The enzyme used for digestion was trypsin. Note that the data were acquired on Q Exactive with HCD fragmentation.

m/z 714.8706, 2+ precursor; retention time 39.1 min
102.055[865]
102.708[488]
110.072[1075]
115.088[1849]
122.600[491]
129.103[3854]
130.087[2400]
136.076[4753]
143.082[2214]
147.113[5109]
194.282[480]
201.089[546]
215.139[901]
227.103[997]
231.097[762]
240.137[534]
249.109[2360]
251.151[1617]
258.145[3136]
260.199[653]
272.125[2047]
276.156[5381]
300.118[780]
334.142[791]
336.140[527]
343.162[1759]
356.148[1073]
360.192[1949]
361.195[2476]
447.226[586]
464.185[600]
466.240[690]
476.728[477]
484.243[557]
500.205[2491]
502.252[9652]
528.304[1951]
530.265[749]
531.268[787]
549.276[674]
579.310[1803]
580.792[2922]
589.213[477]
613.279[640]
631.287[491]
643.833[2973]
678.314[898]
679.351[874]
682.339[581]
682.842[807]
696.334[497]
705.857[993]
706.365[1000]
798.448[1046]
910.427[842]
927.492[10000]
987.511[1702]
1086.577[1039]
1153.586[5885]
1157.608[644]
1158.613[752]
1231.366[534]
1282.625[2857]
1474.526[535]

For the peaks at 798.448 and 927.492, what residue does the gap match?
The distance between the peaks is 129.044, which fits the residue mass of glutamate (E), 129.043.

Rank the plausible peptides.
AAEAVTRVEPEEK, 99%

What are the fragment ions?
147.113 y1
276.156 y2
502.252 y4
631.287 y5
987.511 y8
1086.577 y9
1157.608 y10
579.310 y10(2+)
643.833 y11(2+)
679.351 y12(2+)
143.082 b2
272.125 b3
343.162 b4
798.448 b8
927.492 b9
1153.586 b11
1282.625 b12
129.103 y1-H2O
130.087 y1-NH3
258.145 y2-H2O
484.243 y4-H2O
613.279 y5-H2O
115.088 a2
705.857 p-H2O(2+)
706.365 p-NH3(2+)
201.089 int(AE)
227.103 int(EP)
356.148 int(EPE)
102.055 Imm-E
1158.613 y10+i

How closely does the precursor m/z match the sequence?
Calculation gives m/z 714.8701, hence an error of +0.7 ppm.